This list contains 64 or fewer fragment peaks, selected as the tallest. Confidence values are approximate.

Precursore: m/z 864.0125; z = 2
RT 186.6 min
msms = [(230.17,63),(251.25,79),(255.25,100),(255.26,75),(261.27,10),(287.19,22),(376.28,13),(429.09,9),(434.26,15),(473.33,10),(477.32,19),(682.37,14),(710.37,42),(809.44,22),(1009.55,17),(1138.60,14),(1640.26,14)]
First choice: (tmt)-GFFEVLSQLTK(tmt)
Confidence: very strong
Mods: a TMT 6/10/11-plex tag on the N-terminus and a TMT 6/10/11-plex tag on K11; Molecular formula: C76[13C]8H133N15[15N]2O21; Monoisotopic mass: 1726.0071 Da; Mass error: +1.9 ppm; Backbone bonds with an ion: 7 of 10; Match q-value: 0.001
Annotated peaks: tag ion 230.17, b4 710.37, b5 809.44, b1 287.19, y2 477.32, b7 1009.55, b2 434.26, a4 682.37, y1 376.28

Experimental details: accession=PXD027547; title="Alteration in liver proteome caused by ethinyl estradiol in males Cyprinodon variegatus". Organism of origin: Cyprinodon variegatus. Sample conditions: run type: fraction series; material: liver; sex: male; TMT mix: 5 ethinyl estradiol 100 ng/L pools and 5 solvent control (DMSO) pools; time: 7 days exposure. The digestion used trypsin. Run on LTQ Orbitrap Elite.